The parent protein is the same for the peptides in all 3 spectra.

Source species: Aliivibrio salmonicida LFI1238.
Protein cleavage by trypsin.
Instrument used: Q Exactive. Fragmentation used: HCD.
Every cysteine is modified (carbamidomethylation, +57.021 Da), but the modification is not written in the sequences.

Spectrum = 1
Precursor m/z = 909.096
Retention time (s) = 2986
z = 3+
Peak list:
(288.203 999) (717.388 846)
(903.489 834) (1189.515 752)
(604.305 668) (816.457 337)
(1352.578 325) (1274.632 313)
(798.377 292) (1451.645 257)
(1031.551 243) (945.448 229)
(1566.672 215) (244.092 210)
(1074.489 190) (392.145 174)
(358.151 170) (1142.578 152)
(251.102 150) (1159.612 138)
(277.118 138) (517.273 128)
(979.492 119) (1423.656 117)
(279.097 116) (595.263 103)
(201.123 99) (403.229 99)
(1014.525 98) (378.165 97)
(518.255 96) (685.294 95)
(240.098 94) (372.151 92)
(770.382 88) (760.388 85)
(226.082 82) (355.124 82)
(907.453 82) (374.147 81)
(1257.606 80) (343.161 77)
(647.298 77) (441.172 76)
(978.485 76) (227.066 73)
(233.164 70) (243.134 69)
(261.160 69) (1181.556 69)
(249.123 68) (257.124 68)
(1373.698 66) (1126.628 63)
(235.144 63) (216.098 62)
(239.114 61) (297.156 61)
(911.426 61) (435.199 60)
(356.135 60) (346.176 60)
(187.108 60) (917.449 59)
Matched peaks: 187.108 int. SV, 201.123 int. SI, 216.098 int. QS, 233.164 int. IF-CO, 244.092 int. DQ, 249.123 int. FE-CO, 251.102 a2+, 257.124 int. QQ, 261.160 int. IF, 277.118 int. FE, 279.097 b2+, 288.203 y2+, 343.161 int. VDQ, 372.151 int. DQQ, 378.165 int. DYV, 392.145 int. FED, 403.229 y3+, 435.199 b3+, 517.273 y4+, 595.263 b9++, 604.305 y5+, 685.294 b5+, 717.388 y6+, 770.382 a6+, 798.377 b6+, 816.457 y7+, 903.489 y8+, 917.449 a7+, 945.448 b7+, 1014.525 y9-NH3+, 1031.551 y9+, 1074.489 b8+, 1142.578 y10-NH3+, 1159.612 y10+, 1189.515 b9+, 1257.606 y11-NH3+, 1274.632 y11+, 1352.578 b10+, 1373.698 y12+, 1423.656 a11+, 1451.645 b11+, 1566.672 b12+
Suggested sequence: YDRYSIFEDYVDQQSVISNDLR (0.99)

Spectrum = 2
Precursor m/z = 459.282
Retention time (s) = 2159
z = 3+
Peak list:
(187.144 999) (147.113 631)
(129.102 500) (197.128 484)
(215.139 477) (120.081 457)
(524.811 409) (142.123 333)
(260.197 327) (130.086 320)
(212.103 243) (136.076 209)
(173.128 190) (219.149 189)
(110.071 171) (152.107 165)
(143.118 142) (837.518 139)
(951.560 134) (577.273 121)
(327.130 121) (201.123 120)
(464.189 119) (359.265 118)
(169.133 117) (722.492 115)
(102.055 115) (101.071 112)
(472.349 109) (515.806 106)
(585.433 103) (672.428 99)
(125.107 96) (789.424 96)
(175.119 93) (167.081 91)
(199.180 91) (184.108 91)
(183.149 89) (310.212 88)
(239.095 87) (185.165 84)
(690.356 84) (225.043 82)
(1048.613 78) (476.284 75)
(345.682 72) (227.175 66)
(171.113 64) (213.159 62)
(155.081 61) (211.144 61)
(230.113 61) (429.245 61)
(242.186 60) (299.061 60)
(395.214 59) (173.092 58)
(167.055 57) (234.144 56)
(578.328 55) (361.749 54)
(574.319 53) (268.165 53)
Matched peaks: 110.071 Imm-H, 129.102 y1-H2O+, 130.086 y1-NH3+, 147.113 y1+, 183.149 int. LP-CO, 184.108 int. PN-CO, 185.165 int. IV-CO, 187.144 a2+, 197.128 b2-H2O+, 199.180 int. II-CO, 211.144 int. LP, 212.103 int. PN, 213.159 int. IV, 215.139 b2+, 227.175 int. II, 242.186 y2-H2O+, 260.197 y2+, 310.212 b3-H2O+, 327.130 int. PNN(+0.98), 359.265 y3+, 361.749 y6++, 464.189 int. PNN(+0.98)H, 472.349 y4+, 476.284 y8++, 524.811 y9++, 577.273 int. PNN(+0.98)HI, 585.433 y5+, 690.356 int. PNN(+0.98)HII, 722.492 y6+, 837.518 y7+, 951.560 y8+, 1048.613 y9+
Suggested sequence: LTLPNN(+0.98)HIIVLK (0.95)

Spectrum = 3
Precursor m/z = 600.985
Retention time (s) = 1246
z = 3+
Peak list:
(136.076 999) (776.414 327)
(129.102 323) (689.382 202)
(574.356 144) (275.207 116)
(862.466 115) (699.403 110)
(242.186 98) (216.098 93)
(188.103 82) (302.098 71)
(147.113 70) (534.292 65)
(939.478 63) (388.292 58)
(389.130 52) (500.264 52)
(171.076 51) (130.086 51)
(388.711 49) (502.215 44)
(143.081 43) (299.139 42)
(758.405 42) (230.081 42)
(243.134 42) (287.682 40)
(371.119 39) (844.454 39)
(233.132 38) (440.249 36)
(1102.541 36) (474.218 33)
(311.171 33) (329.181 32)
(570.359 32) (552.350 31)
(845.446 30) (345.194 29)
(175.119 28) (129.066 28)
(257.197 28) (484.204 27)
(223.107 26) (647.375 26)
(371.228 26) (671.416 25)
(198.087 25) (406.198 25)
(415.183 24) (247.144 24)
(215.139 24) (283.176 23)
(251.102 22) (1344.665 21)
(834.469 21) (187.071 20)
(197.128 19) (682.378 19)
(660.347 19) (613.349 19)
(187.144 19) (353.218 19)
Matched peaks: 129.102 y1-H2O+, 130.086 y1-NH3+, 136.076 Imm-Y, 147.113 y1+, 187.071 int. GE, 187.144 int. TL-CO, 188.103 a2+, 197.128 int. TL-H2O, 198.087 b2-H2O+, 215.139 int. TL, 216.098 b2+, 223.107 int. YS-CO, 242.186 int. LK, 243.134 int. LE, 251.102 int. YS, 257.197 y2-H2O+, 275.207 y2+, 287.682 y5++, 302.098 int. N(+0.98)GE, 311.171 b3-H2O+, 329.181 b3+, 345.194 y6++, 353.218 int. KLE-H2O, 371.228 int. KLE, 388.292 y3+, 388.711 y7++, 389.130 int. SN(+0.98)GE, 406.198 int. LEY, 415.183 int. N(+0.98)GEI, 440.249 b4-NH3+, 534.292 int. KLEY, 552.350 b5-H2O+, 570.359 b5+, 574.356 y5+, 682.378 b6-NH3+, 689.382 y6+, 699.403 b6+, 758.405 y7-H2O+, 776.414 y7+, 834.469 a7+, 844.454 b7-H2O+, 845.446 b7-NH3+, 862.466 b7+, 939.478 y8+, 1102.541 y9+, 1344.665 y11+
Suggested sequence: NTLKLEYYSN(+0.98)GEIKK (0.99)

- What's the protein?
  Exported protein (VSAL_II0969, B6ESN2).

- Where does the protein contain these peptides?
  YDRYSIFEDYVDQQSVISNDLR (21-42), NTLKLEYYSNGEIKK (206-220), LTLPNNHIIVLK (304-315).

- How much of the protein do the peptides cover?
  Coverage 15% (49/321 residues).